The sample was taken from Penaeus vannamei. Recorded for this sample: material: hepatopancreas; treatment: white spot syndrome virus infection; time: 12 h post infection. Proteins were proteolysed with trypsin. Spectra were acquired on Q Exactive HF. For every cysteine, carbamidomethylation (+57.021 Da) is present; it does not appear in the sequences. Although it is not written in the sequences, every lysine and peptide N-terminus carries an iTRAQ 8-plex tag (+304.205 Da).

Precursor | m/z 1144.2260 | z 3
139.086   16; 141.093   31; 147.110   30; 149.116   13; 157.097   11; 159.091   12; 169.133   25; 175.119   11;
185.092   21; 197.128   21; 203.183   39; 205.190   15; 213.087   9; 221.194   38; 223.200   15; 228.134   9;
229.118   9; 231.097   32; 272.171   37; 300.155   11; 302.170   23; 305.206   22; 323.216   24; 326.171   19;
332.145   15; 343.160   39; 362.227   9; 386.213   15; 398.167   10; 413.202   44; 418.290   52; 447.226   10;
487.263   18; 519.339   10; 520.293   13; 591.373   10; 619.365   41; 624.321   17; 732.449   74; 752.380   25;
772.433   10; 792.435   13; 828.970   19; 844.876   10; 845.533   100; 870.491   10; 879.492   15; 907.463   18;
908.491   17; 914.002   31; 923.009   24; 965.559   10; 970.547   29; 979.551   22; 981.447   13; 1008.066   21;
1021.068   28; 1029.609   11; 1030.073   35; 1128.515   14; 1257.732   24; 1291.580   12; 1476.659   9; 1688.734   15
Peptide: GTGVLLPSIDPVECPDGQYFNDQHTNPR - 99%
PTMs: only the fixed ones; Bond coverage: 18 of 27; Protein's organism: Penaeus vannamei; Peptide ends: one end was not made by the enzyme
Annotation:
mz,ion
175.119,y1
272.171,y2
326.171,int(IDP)
362.227,b1
386.213,y3
398.167,int(PDGQ)
413.202,int(PSID)
487.263,y4
520.293,b3
591.373,a4
619.365,b4
624.321,y5
732.449,b5
752.380,y6
844.876,y14^2+
845.533,b6
981.447,y8
1029.609,b8
1128.515,y9
1257.732,b10
1291.580,y10
1476.659,y12
1688.734,y14